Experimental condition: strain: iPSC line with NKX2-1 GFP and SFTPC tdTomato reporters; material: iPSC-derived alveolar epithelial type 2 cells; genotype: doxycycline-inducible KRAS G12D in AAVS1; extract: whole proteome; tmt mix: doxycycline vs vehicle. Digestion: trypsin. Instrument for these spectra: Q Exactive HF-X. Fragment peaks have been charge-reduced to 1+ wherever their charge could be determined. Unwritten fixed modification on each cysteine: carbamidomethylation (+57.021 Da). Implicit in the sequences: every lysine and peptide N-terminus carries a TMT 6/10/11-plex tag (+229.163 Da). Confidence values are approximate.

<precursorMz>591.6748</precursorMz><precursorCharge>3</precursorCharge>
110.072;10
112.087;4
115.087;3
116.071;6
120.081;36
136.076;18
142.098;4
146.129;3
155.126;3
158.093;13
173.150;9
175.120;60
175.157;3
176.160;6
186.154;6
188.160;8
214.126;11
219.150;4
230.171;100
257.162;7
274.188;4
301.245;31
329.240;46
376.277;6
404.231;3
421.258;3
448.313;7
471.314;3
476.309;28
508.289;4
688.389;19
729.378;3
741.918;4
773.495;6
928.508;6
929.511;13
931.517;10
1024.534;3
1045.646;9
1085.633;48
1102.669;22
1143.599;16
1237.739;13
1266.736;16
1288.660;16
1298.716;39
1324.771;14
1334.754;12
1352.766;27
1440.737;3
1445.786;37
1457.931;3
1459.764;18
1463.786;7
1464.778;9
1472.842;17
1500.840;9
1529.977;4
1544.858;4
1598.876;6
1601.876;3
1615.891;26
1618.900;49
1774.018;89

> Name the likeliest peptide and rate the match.
VFPDKGYSFVR
How sure: secure, 99%

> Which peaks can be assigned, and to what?
- tag ion, 230.171
- y1, 175.120
- y7, 1085.633
- b1, 329.240
- Imm-F, 120.081
- a1, 301.245
- b2, 476.309
- b8, 1352.766
- b6, 1102.669
- b4, 688.389
- Imm-Y, 136.076
- a8, 1324.771
- y1-NH3, 158.093
- b8-H2O, 1334.754
- b5, 1045.646
- y2-NH3, 257.162
- a2, 448.313
- y4, 508.289
- Imm-R-NH3, 112.087
- y2, 274.188
- y3-NH3, 404.231
- y3, 421.258

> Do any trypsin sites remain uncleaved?
Cleavage was missed after K5, for a total of 1.

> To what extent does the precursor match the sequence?
The theoretical m/z is 591.6748, which gives an error of -0.1 ppm.

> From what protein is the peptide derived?
Cytotoxic granule associated RNA binding protein TIA1 (TIA1, P31483), residues 245 to 255.

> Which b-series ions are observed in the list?
b1, b2, b4, b5, b6 and b8.